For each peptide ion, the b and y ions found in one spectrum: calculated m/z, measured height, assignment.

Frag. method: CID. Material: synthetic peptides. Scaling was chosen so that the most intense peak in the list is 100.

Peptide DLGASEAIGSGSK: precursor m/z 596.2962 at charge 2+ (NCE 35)
229.118 / 24.00% = b2
234.145 / 4.00% = y2
286.140 / 28.00% = b3
291.166 / 12.00% = y3
357.177 / 38.99% = b4
378.198 / 22.00% = y4
418.211 / 3.00% = y9^2
435.220 / 75.00% = y5
444.209 / 14.00% = b5
482.241 / 23.00% = y11^2
538.783 / 7.00% = y12^2
548.304 / 31.01% = y6
573.251 / 17.00% = b6
619.341 / 32.01% = y7
644.289 / 22.00% = b7
748.384 / 30.00% = y8
757.373 / 43.99% = b8
814.394 / 15.00% = b9
835.416 / 100.00% = y9
901.426 / 11.00% = b10
906.453 / 16.00% = y10
958.448 / 4.00% = b11
963.474 / 85.99% = y11
1045.480 / 8.00% = b12

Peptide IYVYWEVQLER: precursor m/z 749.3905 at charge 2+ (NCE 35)
277.155 / 31.81% = b2
304.162 / 13.64% = y2
376.223 / 31.81% = b3
417.246 / 22.73% = y3
539.286 / 18.18% = b4
545.304 / 45.46% = y4
561.783 / 9.09% = y8^2
611.317 / 9.09% = y9^2
644.373 / 40.92% = y5
692.848 / 18.18% = y10^2
725.366 / 54.54% = b5
773.415 / 68.16% = y6
854.408 / 31.81% = b6
953.477 / 31.81% = b7
959.495 / 100.00% = y7
1081.535 / 22.73% = b8
1122.558 / 81.84% = y8
1194.619 / 22.73% = b9
1221.626 / 50.00% = y9
1323.662 / 18.18% = b10

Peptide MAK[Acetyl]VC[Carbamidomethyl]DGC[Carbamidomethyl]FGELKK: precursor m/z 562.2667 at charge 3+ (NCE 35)
203.085 / 4.00% = b2
316.648 / 1.00% = b5^2
361.216 / 1.00% = y6^2
373.190 / 32.01% = b3
374.162 / 4.00% = b6^2
388.292 / 4.00% = y3
402.673 / 1.00% = b7^2
441.231 / 4.00% = y7^2
469.742 / 24.00% = y8^2
472.259 / 13.00% = b4
517.334 / 2.00% = y4
527.255 / 2.00% = y9^2
556.222 / 15.00% = b9^2
574.356 / 8.00% = y5
607.271 / 24.00% = y10^2
632.289 / 3.00% = b5
656.805 / 70.02% = y11^2
721.424 / 8.00% = y6
741.858 / 100.00% = y12^2
747.316 / 6.00% = b6
769.844 / 4.00% = b13^2
777.376 / 87.99% = y13^2
804.338 / 1.00% = b7
938.476 / 5.00% = y8
964.369 / 2.00% = b8
1410.585 / 2.00% = b12

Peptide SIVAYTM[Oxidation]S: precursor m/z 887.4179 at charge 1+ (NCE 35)
253.085 / 4.00% = y2
300.192 / 6.67% = b3
354.133 / 52.00% = y3
371.229 / 9.33% = b4
517.196 / 73.34% = y4
534.292 / 36.01% = b5
588.233 / 100.00% = y5
635.340 / 46.66% = b6
687.302 / 87.99% = y6
782.375 / 85.35% = b7
800.386 / 4.00% = y7

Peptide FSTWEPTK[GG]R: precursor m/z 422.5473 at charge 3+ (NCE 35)
175.119 / 4.00% = y1
209.132 / 2.00% = y2^2
235.108 / 23.00% = b2
259.656 / 4.00% = y3^2
308.182 / 100.00% = y4^2
336.155 / 2.00% = b3
372.704 / 5.00% = y5^2
417.257 / 9.00% = y2
465.743 / 18.99% = y6^2
516.267 / 54.00% = y7^2
518.305 / 7.00% = y3
522.235 / 9.00% = b4
546.261 / 2.00% = b8^2
559.783 / 29.00% = y8^2
615.357 / 46.00% = y4
651.277 / 9.00% = b5
744.400 / 7.00% = y5

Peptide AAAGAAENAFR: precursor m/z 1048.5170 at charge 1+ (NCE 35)
322.187 / 2.00% = y2
342.177 / 5.00% = b5
393.224 / 8.00% = y3
413.214 / 6.00% = b6
507.267 / 100.00% = y4
542.257 / 8.00% = b7
636.310 / 7.00% = y5
656.300 / 10.00% = b8
707.347 / 10.00% = y6
727.337 / 28.00% = b9
778.384 / 10.00% = y7
835.406 / 20.00% = y8
874.405 / 11.00% = b10
906.443 / 24.00% = y9
977.480 / 8.00% = y10

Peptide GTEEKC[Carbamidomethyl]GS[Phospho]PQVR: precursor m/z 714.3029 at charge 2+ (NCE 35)
274.187 / 3.00% = y2
288.119 / 1.00% = b3
381.658 / 1.00% = b7^2
402.246 / 1.00% = y3
417.162 / 10.00% = b4
465.157 / 1.00% = b8^2
499.299 / 100.00% = y4
506.226 / 7.00% = y8^2
545.257 / 3.00% = b5
570.747 / 14.00% = y9^2
577.713 / 7.00% = b10^2
627.247 / 4.00% = b11^2
635.268 / 4.00% = y10^2
685.792 / 1.00% = y11^2
705.287 / 72.02% = b6
723.319 / 4.00% = y6
762.309 / 3.00% = b7
883.349 / 11.00% = y7
929.307 / 2.00% = b8
1011.444 / 5.00% = y8
1154.418 / 2.00% = b10
1253.487 / 5.00% = b11